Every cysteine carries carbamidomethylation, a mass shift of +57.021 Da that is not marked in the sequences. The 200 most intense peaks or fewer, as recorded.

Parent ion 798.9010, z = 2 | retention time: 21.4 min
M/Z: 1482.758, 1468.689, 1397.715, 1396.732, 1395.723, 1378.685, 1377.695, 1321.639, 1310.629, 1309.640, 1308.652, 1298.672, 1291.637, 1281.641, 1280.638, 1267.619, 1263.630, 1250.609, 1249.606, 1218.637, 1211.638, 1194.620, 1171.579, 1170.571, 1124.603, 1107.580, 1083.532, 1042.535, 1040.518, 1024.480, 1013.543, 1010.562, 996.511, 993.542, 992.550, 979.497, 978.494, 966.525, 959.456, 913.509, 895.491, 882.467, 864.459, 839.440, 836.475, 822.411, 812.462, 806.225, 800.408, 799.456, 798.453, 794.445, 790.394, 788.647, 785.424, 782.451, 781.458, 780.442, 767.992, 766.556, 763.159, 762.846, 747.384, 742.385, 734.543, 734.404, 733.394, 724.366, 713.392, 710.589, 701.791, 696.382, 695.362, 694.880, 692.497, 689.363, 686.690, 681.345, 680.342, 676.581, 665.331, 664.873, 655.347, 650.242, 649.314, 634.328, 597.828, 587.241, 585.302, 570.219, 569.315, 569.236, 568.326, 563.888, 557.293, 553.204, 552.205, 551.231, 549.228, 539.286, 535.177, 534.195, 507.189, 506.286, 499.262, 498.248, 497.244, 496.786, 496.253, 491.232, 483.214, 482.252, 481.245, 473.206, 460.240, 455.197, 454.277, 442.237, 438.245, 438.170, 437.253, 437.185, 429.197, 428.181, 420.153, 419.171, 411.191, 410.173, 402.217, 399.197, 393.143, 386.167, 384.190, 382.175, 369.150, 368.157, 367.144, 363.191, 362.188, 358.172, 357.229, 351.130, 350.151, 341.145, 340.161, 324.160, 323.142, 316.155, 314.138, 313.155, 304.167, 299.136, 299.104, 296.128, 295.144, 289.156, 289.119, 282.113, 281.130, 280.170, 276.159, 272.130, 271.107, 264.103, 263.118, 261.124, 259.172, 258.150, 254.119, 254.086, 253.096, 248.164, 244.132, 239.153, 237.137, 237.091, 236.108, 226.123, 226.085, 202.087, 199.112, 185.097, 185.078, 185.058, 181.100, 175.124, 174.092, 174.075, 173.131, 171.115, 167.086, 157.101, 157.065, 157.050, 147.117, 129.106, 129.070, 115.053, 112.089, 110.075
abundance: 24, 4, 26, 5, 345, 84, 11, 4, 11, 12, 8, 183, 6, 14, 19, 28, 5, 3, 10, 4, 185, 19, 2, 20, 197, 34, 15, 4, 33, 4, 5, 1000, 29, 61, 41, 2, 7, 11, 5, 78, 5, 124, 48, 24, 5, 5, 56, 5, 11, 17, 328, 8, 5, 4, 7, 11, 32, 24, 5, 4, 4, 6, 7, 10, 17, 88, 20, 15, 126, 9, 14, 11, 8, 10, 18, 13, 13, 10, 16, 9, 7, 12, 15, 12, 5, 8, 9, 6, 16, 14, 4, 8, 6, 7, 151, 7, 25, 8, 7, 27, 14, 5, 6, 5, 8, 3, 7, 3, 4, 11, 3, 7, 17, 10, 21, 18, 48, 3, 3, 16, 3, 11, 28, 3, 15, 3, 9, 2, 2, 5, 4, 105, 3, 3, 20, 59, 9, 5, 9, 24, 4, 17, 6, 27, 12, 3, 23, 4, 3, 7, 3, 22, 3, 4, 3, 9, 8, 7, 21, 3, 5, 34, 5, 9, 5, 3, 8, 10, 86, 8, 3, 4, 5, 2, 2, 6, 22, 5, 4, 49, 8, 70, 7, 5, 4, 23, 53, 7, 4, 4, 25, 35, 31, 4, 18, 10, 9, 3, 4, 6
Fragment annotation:
- 276.159: y2
- 460.240: y4
- 557.293: y5
- 713.392: y6
- 812.462: y7
- 913.509: y8
- 1010.562: y9
- 1124.603: y10
- 1211.638: y11
- 1298.672: y12
- 1395.723: y13
- 1482.758: y14
- 299.136: b3
- 386.167: b4
- 587.241: b6
- 1040.518: b10
- 1321.639: b13
- 539.286: y5-18
- 794.445: y7-18
- 895.491: y8-18
- 992.550: y9-18
- 993.542: y9-17
- 1107.580: y10-17
- 1194.620: y11-17
- 1378.685: y13-17
- 689.363: y13-18(2+)
- 185.058: b2-17
- 368.157: b4-18
- 569.236: b6-18
- 570.219: b6-17
- 358.172: a4
- 790.394: precursor-17(2+)
- 438.245: int. RPPS
- 454.277: int. PTVR
- 1396.732: y13 13C
Top candidate: NSPSSNPTVRPPSEK
How sure: confident, 99%
Modified residues: none | Molecular formula: C66H109N21O25 | Explained intensity: 56% | Backbone bonds with an ion: 12 of 14 | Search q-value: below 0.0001 | Protein match: Adenylyl cyclase-associated protein (G4LVI8) | Species: Schistosoma mansoni | Neutral mass: 1595.787 Da | Order taken from the database: P12-S13, E14-K15

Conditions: The sample derives from Schistosoma mansoni. Conditions of this sample: material: male posterior third (back end); time: adult, 45 days after mouse infection; sex: male. Proteolytic enzyme: trypsin.